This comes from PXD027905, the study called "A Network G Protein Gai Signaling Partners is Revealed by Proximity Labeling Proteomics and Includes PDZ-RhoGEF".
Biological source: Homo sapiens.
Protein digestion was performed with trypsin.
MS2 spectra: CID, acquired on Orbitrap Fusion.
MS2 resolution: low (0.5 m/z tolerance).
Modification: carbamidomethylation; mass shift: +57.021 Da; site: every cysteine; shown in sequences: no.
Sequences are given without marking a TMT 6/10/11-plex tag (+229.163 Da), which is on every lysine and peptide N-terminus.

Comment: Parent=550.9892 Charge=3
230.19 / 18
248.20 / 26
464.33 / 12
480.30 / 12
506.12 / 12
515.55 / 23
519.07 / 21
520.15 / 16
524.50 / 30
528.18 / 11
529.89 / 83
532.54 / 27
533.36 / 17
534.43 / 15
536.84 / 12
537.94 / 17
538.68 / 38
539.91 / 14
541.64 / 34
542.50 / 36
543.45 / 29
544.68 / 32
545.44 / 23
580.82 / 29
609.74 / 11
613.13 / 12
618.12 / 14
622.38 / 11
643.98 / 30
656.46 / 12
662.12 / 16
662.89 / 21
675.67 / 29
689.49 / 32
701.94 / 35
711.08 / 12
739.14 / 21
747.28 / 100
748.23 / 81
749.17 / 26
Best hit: KQGAGFLGCVR, probability 95%
Formula: C67[13C]8H125N19[15N]2O18S
Calculated mass: 1649.9441 Da
Precursor error: +1.0 ppm
Matched intensity: 14%
Bond coverage: 5 of 10
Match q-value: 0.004
Precursor neutral mass: 1649.946 Da
Order taken from the database: K1-F6
Identified fragments: 689.49 -> b9^2+, 524.50 -> b6^2+, 580.82 -> b7^2+, 515.55 -> b6-18^2+, 739.14 -> b10^2+, 609.74 -> b8^2+